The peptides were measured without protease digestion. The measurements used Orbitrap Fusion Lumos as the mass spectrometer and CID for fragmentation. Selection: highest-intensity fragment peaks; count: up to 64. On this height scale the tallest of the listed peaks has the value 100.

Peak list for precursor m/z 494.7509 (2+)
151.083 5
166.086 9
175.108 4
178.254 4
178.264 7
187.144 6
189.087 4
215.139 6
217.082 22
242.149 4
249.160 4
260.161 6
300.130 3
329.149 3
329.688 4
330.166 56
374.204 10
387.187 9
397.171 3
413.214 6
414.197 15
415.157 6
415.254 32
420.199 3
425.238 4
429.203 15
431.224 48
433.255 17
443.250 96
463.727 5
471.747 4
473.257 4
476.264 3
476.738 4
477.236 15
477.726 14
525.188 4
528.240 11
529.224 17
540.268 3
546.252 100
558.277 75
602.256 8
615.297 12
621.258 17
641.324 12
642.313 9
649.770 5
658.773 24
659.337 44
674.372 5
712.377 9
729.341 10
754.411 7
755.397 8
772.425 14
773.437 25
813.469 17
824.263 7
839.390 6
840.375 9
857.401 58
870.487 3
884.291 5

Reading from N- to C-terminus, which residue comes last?
Leucine or isoleucine (L/I)

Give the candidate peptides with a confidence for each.
SEILDGNQL 0.99

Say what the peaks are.
189.087 is a2, 217.082 is b2, 242.149 is y2-H2O, 260.161 is y2, 300.130 is internal-GNQ, 330.166 is b3, 374.204 is y3, 413.214 is y4-H2O, 414.197 is y4-NH3, 415.157 is internal-DGNQ, 415.254 is a4, 425.238 is b4-H2O, 431.224 is y4, 443.250 is b4, 528.240 is y5-H2O, 529.224 is y5-NH3, 540.268 is b5-H2O, 546.252 is y5, 558.277 is b5, 615.297 is b6, 641.324 is y6-H2O, 642.313 is y6-NH3, 659.337 is y6, 729.341 is b7, 754.411 is y7-H2O, 755.397 is y7-NH3, 772.425 is y7, 839.390 is b8-H2O, 840.375 is b8-NH3, 857.401 is b8

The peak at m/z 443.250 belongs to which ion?
The signal at m/z 443.250 is annotated b4: the first 4 residues (SEIL), charge 1+.

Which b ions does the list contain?
b2, b3, b4, b5, b6, b7 and b8.

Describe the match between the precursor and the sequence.
Since the calculated m/z is 494.7509, the error works out to 0.0 ppm.

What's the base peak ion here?
The ion observed at m/z 546.252 is y5. It represents the last 5 residues (DGNQL), charge 1+.